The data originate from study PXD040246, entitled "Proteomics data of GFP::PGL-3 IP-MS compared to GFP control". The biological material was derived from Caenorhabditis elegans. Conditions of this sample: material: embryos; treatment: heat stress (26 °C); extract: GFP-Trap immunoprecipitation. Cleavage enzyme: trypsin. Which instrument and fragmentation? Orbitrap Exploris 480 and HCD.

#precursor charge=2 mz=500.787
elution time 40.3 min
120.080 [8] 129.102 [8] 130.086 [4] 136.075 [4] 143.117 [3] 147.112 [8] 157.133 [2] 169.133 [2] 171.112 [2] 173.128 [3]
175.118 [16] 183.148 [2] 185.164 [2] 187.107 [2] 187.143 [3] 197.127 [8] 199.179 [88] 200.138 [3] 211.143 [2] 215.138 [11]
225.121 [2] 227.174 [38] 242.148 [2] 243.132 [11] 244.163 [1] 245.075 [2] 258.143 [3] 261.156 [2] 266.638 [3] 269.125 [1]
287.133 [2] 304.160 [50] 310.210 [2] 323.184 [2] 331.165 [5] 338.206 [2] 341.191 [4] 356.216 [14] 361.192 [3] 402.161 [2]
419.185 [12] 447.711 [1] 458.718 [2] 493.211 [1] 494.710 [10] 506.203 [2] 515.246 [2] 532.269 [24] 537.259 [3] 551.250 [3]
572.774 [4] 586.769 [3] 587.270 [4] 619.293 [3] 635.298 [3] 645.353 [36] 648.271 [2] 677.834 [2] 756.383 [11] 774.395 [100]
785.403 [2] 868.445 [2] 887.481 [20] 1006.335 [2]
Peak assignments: 175.118 (y1), 304.160 (y2), 419.185 (y3), 532.269 (y4), 266.638 (y4++), 645.353 (y5), 323.184 (y5++), 774.395 (y6), 887.481 (y7), 227.174 (b2), 356.216 (b3), 287.133 (y2-NH3), 402.161 (y3-NH3), 515.246 (y4-NH3), 756.383 (y6-H2O), 338.206 (b3-H2O), 199.179 (a2), 215.138 (internal LE-CO), 225.121 (internal LE-H2O), 243.132 (internal LE), 245.075 (internal DE)
Interpretation: LLEIIDER
Probability correct: 99%
Other candidates: none
Mods: none | Calculated mass: 999.5601 Da | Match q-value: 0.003 | Taxon: Caenorhabditis elegans | Precursor neutral mass: 999.559 Da | Residues the ladder does not order: none